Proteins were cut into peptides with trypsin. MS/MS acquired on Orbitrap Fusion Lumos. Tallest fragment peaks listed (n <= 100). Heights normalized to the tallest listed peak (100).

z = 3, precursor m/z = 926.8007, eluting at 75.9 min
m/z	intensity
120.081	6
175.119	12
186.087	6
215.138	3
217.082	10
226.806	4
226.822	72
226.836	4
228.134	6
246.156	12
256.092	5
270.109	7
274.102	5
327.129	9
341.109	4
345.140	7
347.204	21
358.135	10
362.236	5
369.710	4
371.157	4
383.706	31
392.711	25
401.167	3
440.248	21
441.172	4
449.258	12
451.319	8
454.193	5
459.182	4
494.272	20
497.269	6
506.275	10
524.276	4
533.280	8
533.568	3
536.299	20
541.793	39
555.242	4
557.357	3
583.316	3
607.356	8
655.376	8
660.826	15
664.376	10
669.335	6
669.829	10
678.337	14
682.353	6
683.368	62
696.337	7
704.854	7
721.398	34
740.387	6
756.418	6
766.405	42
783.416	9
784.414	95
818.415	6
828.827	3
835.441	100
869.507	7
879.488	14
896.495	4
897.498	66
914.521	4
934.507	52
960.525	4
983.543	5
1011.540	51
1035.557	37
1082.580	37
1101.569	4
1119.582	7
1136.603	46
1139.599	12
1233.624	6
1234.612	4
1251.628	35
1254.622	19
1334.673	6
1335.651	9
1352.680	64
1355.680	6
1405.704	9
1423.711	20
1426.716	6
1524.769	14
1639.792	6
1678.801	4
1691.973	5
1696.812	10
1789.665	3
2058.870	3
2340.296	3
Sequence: (tmtpro)-GSSFTLNAGDTATDTTVNGGLFTAR [almost certain]
Modified residues: a TMTpro tag on the N-terminus
Formula: C112[13C]7H189N31[15N]2O43
Theoretical neutral mass: 2777.3793 Da
Precursor error: +0.4 ppm
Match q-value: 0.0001
Order not fixed by the main ion series: none
Interpreted peaks:
175.12	y1
246.16	y2
347.20	y3
494.27	y4
607.36	y5
664.38	y6
721.40	y7
835.44	y8
934.51	y9
1035.56	y10
1136.60	y11
1251.63	y12
1352.68	y13
1423.71	y14
1524.77	y15
1639.79	y16
1696.81	y17
362.24	b1
536.30	b3
683.37	b4
784.41	b5
897.50	b6
1011.54	b7
1082.58	b8
1139.60	b9
1254.62	b10
1355.68	b11
1426.72	b12
818.42	y8-NH3
1119.58	y11-NH3
1233.62	y12-H2O
1234.61	y12-NH3
1334.67	y13-H2O
1335.65	y13-NH3
1405.70	y14-H2O
1678.80	y17-H2O
766.41	b5-H2O
879.49	b6-H2O
655.38	a4
756.42	a5
869.51	a6
983.54	a7
186.09	int NA
215.14	int TL
217.08	int DT
228.13	int LN
256.09	int GDT-H2O
274.10	int GDT
345.14	int AGDT
358.14	int NAGD
120.08	imm(F)